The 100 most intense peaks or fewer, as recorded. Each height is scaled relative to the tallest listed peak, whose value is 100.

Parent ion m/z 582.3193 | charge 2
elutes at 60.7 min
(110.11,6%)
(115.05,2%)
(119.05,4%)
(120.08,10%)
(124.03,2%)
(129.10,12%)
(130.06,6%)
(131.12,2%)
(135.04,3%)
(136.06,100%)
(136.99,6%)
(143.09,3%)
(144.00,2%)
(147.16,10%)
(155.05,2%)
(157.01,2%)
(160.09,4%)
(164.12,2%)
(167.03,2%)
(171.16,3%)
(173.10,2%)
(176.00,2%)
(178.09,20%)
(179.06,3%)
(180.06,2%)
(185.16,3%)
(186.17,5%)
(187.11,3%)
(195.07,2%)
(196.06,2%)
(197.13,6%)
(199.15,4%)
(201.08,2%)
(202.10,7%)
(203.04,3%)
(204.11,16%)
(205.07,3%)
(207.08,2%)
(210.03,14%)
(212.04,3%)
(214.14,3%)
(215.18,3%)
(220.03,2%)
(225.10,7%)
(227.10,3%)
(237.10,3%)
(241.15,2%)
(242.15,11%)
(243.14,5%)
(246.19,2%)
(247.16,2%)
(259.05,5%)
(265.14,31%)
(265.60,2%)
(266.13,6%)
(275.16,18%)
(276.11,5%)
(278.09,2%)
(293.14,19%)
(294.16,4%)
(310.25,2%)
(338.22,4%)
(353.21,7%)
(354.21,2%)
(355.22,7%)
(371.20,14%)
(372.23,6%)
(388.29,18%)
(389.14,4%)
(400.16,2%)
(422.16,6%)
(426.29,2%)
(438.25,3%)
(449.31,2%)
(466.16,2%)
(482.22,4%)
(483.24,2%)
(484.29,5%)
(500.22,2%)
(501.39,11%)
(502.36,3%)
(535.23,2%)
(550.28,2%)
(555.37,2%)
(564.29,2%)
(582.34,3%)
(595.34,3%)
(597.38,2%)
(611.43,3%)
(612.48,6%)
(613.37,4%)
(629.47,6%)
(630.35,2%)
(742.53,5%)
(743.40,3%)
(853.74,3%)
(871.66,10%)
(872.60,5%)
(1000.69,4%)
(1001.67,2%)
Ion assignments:
129.10	y1-H2O+
147.16	y1+
186.17	y2-H2O+
204.11	y2+
265.14	a2+
275.16	y3+ or b2-H2O+
293.14	b2+
371.20	y4-NH3+
388.29	y4+
389.14	y4+ iso1
422.16	b3+
501.39	y5+
502.36	y5+ iso1
611.43	y6-H2O+
629.47	y6+
630.35	y6+ iso1
742.53	y7+
743.40	y7+ iso1
871.66	y8+
872.60	y8+ iso1
1000.69	y9+
1001.67	y9+ iso1
Assignment: YEELQILAGK (confident, 99%)
Mods: none
Molecular formula: C53H86N12O17
Error: +0.6 ppm
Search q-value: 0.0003
Measured neutral mass: 1162.624 Da
Residues whose order the peaks leave open: L7-A8

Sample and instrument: The proteins underwent trypsin digestion. MS/MS fragmentation: HCD. Fragment masses are of low resolution, good to about 0.5 m/z.